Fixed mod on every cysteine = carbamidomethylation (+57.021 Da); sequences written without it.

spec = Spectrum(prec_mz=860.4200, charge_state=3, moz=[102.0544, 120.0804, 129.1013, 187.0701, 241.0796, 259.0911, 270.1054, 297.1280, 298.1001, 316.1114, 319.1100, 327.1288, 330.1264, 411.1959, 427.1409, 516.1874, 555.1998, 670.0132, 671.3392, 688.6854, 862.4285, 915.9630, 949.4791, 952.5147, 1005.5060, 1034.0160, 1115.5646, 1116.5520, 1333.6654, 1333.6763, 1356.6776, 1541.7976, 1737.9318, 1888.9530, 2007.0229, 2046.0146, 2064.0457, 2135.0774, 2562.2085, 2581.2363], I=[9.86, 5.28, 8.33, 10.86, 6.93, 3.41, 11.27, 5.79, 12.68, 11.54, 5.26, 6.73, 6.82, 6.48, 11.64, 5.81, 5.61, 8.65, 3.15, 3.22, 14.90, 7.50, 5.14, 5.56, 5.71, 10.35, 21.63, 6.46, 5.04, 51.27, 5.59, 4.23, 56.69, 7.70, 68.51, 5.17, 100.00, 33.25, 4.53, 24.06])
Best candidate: EGEEAGPGDPLLEAVPKAGNEKDVSA (90%)
Calculated mass: 2578.2399 Da | Backbone bonds with an ion: 7 of 25 | Protein: Hsp90 co-chaperone Cdc37 (Cdc37, Q61081) | Protein positions: 354-379 | Protein's organism: Mus musculus | Measured neutral mass: 2578.238 Da | Order taken from the database: E1-G2, P7-D9, P10-V15, P16-A26
Identified fragments: 102.0544 is a1, 187.0701 is b2, 241.0796 is internal EE-H2O, 259.0911 is internal EE, 270.1054 is internal PGD, 298.1001 is b3-H2O, 316.1114 is b3, 327.1288 is internal GPGD, 330.1264 is internal EEA, 427.1409 is b4-H2O, 516.1874 is b5, 555.1998 is b6-H2O, 1115.5646 is y11, 1737.9318 is y17, 2007.0229 is y20, 2064.0457 is y21, 2135.0774 is y22

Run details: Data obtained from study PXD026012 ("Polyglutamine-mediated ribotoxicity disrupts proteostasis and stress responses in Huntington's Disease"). The study's record names Homo sapiens and Mus musculus. Conditions of this sample: method: HCD, Orbitrap MS/MS peak list (MaxQuant). Proteins were digested with trypsin. Fragment peaks have been charge-reduced to 1+ wherever their charge could be determined.